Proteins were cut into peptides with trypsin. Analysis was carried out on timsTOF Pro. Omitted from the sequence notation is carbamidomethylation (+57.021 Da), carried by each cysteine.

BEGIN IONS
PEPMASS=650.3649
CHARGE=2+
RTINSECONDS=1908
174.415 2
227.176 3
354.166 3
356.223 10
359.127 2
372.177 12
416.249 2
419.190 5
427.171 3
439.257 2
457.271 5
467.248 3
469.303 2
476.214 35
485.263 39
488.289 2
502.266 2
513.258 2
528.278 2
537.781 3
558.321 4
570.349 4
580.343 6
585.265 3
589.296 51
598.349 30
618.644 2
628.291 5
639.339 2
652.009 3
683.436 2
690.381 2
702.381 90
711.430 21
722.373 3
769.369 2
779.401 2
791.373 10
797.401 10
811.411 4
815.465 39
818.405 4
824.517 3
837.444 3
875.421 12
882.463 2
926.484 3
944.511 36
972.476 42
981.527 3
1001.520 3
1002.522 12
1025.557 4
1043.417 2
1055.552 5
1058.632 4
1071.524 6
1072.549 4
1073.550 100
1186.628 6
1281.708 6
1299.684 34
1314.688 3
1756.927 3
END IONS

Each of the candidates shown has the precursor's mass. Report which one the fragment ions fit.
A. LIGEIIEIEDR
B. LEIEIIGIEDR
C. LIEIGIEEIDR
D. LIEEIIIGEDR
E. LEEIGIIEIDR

D, i.e. LIEEIIIGEDR. Match counts for b and y ions: 4 for A, 10 for B, 6 for C, 14 for D and 4 for E.

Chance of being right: 0.99
Peak annotations: b2 = 227.176, int(IEE-18) = 354.166, b3 = 356.223, int(IEE) = 372.177, y3 = 419.190, a4 = 457.271, b4-18 = 467.248, int(EIII) = 469.303, y4 = 476.214, b4 = 485.263, y9-18^2 = 528.278, a5 = 570.349, y5 = 589.296, b5 = 598.349, a6 = 683.436, y6 = 702.381, b6 = 711.430, y7 = 815.465, b7 = 824.517, y8 = 944.511, y9 = 1073.550, y10 = 1186.628